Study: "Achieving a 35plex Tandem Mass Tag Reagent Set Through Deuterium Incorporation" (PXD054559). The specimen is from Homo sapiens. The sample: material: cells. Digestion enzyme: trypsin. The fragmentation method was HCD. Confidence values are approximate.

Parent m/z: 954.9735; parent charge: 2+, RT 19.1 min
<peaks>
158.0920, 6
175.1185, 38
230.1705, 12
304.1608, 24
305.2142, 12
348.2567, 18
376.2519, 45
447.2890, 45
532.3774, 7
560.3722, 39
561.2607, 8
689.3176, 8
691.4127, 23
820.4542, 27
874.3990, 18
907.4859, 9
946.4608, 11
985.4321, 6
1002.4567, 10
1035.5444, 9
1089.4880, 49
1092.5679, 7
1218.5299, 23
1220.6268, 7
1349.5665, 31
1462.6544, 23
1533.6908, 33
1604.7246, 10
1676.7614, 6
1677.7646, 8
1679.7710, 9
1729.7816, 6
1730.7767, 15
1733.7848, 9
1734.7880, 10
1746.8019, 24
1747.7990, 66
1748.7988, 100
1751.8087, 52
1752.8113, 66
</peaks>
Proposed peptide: [TMTpro]-AALMESQGQQQEER - 0.99
Calculated monoisotopic mass: 1907.9332 Da; Bonds covered: 12 of 13; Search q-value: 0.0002; Source protein: Nuclear mitotic apparatus protein 1 (NUMA1, Q14980); Taxon: Homo sapiens; Residues the ladder does not order: Q11-E12
Assignments:
1089.4880,y9
447.2890,b2
376.2519,b1
560.3722,b3
175.1185,y1
1533.6908,y13
1349.5665,y11
820.4542,b5
304.1608,y2
1462.6544,y12
691.4127,b4
1218.5299,y10
348.2567,a1
874.3990,y7
305.2142,cleaved tag
946.4608,parent-NH3^2+
1002.4567,y8
907.4859,b6
1035.5444,b7
689.3176,y5
561.2607,y4
532.3774,a3
1092.5679,b8
1220.6268,b9
158.0920,y1-NH3
985.4321,y8-NH3